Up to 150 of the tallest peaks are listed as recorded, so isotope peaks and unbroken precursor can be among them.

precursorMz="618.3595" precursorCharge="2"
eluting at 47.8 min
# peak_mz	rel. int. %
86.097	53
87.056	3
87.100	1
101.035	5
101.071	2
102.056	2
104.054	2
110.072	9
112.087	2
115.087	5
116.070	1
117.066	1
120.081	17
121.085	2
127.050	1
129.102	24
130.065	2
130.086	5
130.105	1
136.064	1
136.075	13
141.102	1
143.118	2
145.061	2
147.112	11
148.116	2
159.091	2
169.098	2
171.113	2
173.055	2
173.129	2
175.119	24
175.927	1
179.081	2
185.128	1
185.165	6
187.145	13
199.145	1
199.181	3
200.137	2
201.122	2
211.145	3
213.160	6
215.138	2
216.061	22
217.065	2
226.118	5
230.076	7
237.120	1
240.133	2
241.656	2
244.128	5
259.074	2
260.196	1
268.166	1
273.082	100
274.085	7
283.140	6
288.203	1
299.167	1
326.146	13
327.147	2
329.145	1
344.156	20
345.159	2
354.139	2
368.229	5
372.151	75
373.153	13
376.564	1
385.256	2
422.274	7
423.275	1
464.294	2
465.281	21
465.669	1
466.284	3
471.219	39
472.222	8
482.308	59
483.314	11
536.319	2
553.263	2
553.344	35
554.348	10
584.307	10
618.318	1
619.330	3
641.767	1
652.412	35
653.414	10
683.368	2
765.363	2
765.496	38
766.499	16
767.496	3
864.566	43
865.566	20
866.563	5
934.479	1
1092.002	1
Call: (+43.01)-GDGVVLVAPPLR
Reliability: 0.99
Other possibilities: -
Modifications: carbamylation on the N-terminus; Formula: C55H94N16O16; Mass error: +0.9 ppm; Bond coverage: 11 of 11
Fragment assignments: 86.10 L/I immonium, 87.10 L/I immonium 13C, 101.04 b_1, 112.09 R-NH3 immonium, 141.10 internal AP-CO, 143.12 internal VA-CO, 145.06 internal DG-CO, 169.10 internal AP, 171.11 internal VA, 173.06 internal DG, 175.12 y_1, 185.17 internal VL-CO, 199.15 internal VV, 211.15 internal PL, 213.16 internal VL, 216.06 b_2, 217.07 b_2 13C, 268.17 internal VAP, 273.08 b_3, 274.09 b_3 13C, 288.20 y_2, 344.16 a_4, 345.16 a_4 13C, 354.14 b_4-H2O, 368.23 y_3-NH3, 372.15 b_4, 373.15 b_4 13C, 385.26 y_3, 464.29 y_4-H2O, 465.28 y_4-NH3, 466.28 y_4-NH3 13C, 471.22 b_5, 472.22 b_5 13C, 482.31 y_4, 483.31 y_4 13C, 536.32 y_5-NH3, 553.34 y_5, 554.35 y_5 13C, 584.31 b_6, 652.41 y_6, 653.41 y_6 13C, 683.37 b_7, 765.50 y_7, 766.50 y_7 13C, 767.50 y_7 13C2, 864.57 y_8, 865.57 y_8 13C, 866.56 y_8 13C2

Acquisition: This sample is of Homo sapiens origin. Digestion: trypsin. Tandem mass spectra were obtained by HCD.